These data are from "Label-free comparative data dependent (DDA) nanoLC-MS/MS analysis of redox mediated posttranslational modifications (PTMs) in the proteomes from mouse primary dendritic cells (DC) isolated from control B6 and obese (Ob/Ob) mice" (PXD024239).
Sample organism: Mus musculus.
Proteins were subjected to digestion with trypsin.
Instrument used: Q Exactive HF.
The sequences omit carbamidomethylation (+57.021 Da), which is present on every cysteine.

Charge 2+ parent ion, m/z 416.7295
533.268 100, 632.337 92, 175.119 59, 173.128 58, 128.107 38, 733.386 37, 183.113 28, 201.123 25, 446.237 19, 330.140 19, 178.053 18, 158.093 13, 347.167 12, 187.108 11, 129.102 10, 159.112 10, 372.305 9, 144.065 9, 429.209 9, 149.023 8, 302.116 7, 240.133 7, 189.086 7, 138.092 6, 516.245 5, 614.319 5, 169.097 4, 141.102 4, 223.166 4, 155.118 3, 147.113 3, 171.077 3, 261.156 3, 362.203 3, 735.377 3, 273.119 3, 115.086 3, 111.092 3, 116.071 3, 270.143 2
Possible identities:
1. VTVSVGDR (prob. 0.99)
Mods: none | Backbone bonds with an ion: 6 of 7 | Measured neutral mass: 831.444 Da
Labelled peaks:
533.268 100 "y5", 632.337 92 "y6", 175.119 59 "y1", 173.128 58 "a2", 128.107 38 "?", 733.386 37 "y7", 183.113 28 "b2-H2O", 201.123 25 "b2", 446.237 19 "y4", 330.140 19 "y3-NH3", 178.053 18 "?", 158.093 13 "y1-NH3", 347.167 12 "y3", 187.108 11 "VS internal", 129.102 10 "?", 159.112 10 "VS-CO internal", 372.305 9 "?", 144.065 9 "?", 429.209 9 "y4-NH3", 149.023 8 "?", 302.116 7 "?", 240.133 7 "?", 189.086 7 "?", 138.092 6 "?", 516.245 5 "y5-NH3", 614.319 5 "?", 169.097 4 "VS-H2O internal", 141.102 4 "?", 223.166 4 "?", 155.118 3 "?", 147.113 3 "?", 171.077 3 "?", 261.156 3 "?", 362.203 3 "?", 735.377 3 "?", 273.119 3 "y2-NH3", 115.086 3 "?", 111.092 3 "?", 116.071 3 "?", 270.143 2 "?"